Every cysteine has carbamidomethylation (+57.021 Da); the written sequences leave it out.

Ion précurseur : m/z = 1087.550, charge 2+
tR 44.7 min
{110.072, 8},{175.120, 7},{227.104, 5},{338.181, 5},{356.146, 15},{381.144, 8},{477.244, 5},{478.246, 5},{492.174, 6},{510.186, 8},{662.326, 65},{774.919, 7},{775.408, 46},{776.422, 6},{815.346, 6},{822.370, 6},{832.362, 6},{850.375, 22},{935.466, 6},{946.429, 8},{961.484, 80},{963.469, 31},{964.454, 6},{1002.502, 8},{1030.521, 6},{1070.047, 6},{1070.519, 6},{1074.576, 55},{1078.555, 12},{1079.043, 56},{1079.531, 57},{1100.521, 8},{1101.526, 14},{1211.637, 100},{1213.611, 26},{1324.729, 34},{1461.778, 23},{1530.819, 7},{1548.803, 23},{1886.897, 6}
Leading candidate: NGPEEVSHLHLWIGQQSSR
Match confidence: high, 99%
Elemental formula: C94H144N30O30
Theoretical neutral mass: 2173.0665 Da
Source protein: Macrophage-capping protein (CAPG, P40121)
Labelled peaks:
Imm-H	110.072
y1	175.120
PE internal	227.104
PEE internal	356.146
b4-NH3	381.144
y4	477.244
b5-NH3	510.186
y6	662.326
y13++	774.919
y7	775.408
b8-H2O	832.362
b8	850.375
a9	935.466
b9-NH3	946.429
y8	961.484
b9	963.469
y18++	1030.521
y9	1074.576
precursor-H2O++	1078.555
precursor-NH3++	1079.043
b10	1100.521
y10	1211.637
b11	1213.611
y11	1324.729
y12	1461.778
y13-H2O	1530.819
y13	1548.803

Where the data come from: Material from Homo sapiens was analysed. The method of fragmentation was HCD.